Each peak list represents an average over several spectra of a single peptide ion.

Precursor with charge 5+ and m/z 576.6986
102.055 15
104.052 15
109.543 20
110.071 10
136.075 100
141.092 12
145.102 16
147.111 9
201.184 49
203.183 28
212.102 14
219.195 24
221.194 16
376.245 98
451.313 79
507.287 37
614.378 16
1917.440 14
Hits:
- [iTRAQ8plex]-AMPNTLM[Oxidation]FRPADGNETAGAYK[iTRAQ8plex] (60%)
- none of these (40%)
Fragment assignments:
102.055 → imm(E)
104.052 → imm(M)
136.075 → imm(Y)
212.102 → int PN
376.245 → b1
451.313 → y1
507.287 → b2
614.378 → y2

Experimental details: The sample was taken from Arabidopsis thaliana. Precursor fragmentation: HCD.